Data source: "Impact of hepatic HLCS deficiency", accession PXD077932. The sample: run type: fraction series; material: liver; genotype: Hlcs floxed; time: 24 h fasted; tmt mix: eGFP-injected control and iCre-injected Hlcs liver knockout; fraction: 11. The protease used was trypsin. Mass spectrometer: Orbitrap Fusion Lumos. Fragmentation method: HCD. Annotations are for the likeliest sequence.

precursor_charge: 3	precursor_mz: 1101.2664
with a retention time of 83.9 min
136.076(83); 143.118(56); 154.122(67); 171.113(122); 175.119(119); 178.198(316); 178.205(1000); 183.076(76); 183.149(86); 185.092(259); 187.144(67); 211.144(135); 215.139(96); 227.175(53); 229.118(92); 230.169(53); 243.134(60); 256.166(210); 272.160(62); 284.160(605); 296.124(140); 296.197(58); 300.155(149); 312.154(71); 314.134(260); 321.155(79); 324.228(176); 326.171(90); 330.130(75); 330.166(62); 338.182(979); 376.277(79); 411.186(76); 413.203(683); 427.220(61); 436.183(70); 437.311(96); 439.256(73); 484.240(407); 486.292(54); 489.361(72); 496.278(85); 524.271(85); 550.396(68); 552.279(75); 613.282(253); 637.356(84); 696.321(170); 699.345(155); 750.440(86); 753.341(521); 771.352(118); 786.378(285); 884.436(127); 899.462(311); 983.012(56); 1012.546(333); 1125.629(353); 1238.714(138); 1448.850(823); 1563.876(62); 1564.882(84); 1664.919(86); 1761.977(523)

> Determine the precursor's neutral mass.
3300.777 Da, where the mass equals 3 times (m/z − 1.00728).

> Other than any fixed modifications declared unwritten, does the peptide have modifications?
Yes, it is modified: acetylation on the N-terminus.

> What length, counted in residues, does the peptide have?
The peptide is 30 residues long.

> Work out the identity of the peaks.
- y1, 175.12
- y2, 338.18
- y4, 552.28
- y5, 699.35
- y6, 786.38
- y7, 899.46
- y8, 1012.55
- y9, 1125.63
- y10, 1238.71
- y12, 1448.85
- y13, 1563.88
- y14, 1664.92
- y15, 1761.98
- b2, 185.09
- b3, 284.16
- b4, 413.20
- b5, 484.24
- b6, 613.28
- b8, 771.35
- b9, 884.44
- y2-NH3, 321.16
- y3-NH3, 436.18
- b7-H2O, 696.32
- b8-H2O, 753.34
- a3, 256.17
- int(AV-CO), 143.12
- int(AV), 171.11
- int(LP-CO), 183.15
- int(LT-CO), 187.14
- int(LP), 211.14
- int(LT), 215.14
- int(LL), 227.18
- int(VE), 229.12
- int(LE), 243.13
- int(TGL), 272.16
- int(PTD-H2O), 296.12
- int(AVE), 300.16
- int(LES-H2O), 312.15
- int(PTD), 314.13
- int(PLL), 324.23
- int(DPL), 326.17
- int(EAE), 330.13
- int(LES), 330.17
- int(PTDP), 411.19
- int(ESLP), 427.22
- int(PLLL), 437.31
- int(DPLL), 439.26
- int(PTDPL), 524.27
- int(PLLLI), 550.40
- int(PTDPLL), 637.36
- imm(Y), 136.08
- y13 13C, 1564.88

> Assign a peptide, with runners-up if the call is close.
- (ac)-AAVEAETGLLTLESLPTDPLLLILSFVDYR (0.99)

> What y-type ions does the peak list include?
y1, y2, y4, y5, y6, y7, y8, y9, y10, y12, y13, y14 and y15.

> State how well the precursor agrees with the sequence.
The theoretical m/z is 1101.2654, which gives an error of +0.9 ppm.

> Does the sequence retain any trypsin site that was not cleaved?
No missed cleavages.